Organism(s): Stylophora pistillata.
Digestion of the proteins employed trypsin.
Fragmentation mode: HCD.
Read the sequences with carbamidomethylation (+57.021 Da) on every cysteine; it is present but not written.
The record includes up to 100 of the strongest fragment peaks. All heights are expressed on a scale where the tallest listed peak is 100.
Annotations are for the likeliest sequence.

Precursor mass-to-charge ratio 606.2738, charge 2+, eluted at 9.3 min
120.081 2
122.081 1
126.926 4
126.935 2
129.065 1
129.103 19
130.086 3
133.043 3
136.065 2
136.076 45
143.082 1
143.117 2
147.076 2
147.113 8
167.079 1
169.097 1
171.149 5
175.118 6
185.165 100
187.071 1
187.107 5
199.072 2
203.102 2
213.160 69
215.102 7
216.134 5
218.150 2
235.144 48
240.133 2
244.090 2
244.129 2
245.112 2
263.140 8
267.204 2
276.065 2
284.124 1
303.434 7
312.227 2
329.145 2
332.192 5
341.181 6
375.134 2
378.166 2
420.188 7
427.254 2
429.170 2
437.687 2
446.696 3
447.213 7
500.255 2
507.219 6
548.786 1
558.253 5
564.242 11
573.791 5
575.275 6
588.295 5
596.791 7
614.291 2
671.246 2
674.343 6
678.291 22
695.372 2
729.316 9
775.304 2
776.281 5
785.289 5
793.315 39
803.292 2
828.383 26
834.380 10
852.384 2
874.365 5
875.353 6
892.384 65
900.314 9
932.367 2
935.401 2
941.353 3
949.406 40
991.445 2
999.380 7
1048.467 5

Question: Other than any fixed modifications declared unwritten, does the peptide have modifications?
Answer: No.

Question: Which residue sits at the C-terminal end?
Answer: The residue is lysine (K).

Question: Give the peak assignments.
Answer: a2 = 235.14; immonium Y = 136.08; y8 = 949.41; y1-H2O = 129.10; y7 = 834.38; y1 = 147.11; b2 = 263.14; y4 = 447.21; y5 = 575.28; y6 = 674.34; y5-NH3 = 558.25; y9 = 1048.47; y3 = 332.19; y1-NH3 = 130.09; immonium C(cam) = 133.04; y8-NH3 = 932.37; b3 = 378.17; internal-QDNA = 429.17; internal-VDC = 375.13; y2 = 218.15

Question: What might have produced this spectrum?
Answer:
1. YVDCVQDNAK: very high, 99%

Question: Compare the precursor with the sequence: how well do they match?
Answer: Theoretical m/z 606.2717; mass error +3.5 ppm.